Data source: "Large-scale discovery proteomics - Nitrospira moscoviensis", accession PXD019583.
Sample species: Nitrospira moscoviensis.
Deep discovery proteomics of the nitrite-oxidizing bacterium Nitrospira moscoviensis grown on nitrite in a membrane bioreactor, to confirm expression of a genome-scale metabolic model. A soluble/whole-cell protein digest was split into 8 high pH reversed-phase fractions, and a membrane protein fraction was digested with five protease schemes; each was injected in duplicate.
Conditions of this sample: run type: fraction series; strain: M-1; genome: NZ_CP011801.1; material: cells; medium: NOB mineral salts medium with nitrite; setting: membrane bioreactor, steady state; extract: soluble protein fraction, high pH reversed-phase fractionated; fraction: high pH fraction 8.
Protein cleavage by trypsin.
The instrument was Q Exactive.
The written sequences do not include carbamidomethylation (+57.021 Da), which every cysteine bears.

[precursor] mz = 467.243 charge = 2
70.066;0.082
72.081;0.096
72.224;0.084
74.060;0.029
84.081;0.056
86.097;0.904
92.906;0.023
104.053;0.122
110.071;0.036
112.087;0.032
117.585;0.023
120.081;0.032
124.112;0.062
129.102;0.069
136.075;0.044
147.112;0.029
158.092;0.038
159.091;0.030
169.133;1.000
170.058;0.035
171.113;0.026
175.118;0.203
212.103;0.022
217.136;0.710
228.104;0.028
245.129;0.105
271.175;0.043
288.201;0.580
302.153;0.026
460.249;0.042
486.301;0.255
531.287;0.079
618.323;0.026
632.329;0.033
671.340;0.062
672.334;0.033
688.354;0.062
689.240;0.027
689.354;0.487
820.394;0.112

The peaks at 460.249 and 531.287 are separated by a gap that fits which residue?
The gap amounts to 71.038; the matching residue is alanine (A) at residue mass 71.037.

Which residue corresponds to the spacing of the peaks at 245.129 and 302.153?
The observed gap, 57.024, agrees with the residue mass of glycine (G), 57.021.

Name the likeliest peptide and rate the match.
LMGTAGDLR
Probability correct: 0.99

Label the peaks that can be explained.
86.10: immonium L/I; 217.14: a2; 288.20: y2; 689.35: y7; 175.12: y1; 104.05: immonium M; 820.39: y8; 245.13: b2; 531.29: y5; 671.34: y7-18; 271.18: y2-17; 460.25: y4; 158.09: y1-17; 632.33: y6; 672.33: y7-17; 112.09: immonium R-17; 74.06: immonium T; 302.15: b3